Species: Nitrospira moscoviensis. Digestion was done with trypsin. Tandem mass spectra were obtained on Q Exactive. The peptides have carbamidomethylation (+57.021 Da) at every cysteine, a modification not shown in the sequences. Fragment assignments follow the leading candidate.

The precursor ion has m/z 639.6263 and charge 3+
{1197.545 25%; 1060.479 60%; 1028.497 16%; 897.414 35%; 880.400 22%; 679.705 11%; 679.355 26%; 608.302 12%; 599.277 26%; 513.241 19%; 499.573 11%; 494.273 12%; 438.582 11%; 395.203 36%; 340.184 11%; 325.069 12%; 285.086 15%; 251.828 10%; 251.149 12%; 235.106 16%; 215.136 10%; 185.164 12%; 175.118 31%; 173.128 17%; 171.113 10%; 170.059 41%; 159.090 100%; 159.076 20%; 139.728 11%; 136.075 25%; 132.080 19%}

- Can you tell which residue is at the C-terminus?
  Arginine, R.

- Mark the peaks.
  159.090 = immonium W | 1060.479 = y8 | 395.203 = y3 | 897.414 = y7 | 175.118 = y1 | 599.277 = y9++ | 679.355 = y6 | 1197.545 = y9 | 136.075 = immonium Y | 880.400 = y7-NH3 | 159.076 = b2 | 251.149 = internal LH | 494.273 = y4 | 340.184 = y6++

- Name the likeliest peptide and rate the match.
  GTWDFLHYW(diox)ANVGYR 90%

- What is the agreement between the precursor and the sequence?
  We calculate m/z 639.6287, so the error is -3.7 ppm.

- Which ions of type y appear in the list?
  y1, y3, y4, y6, y7, y8 and y9.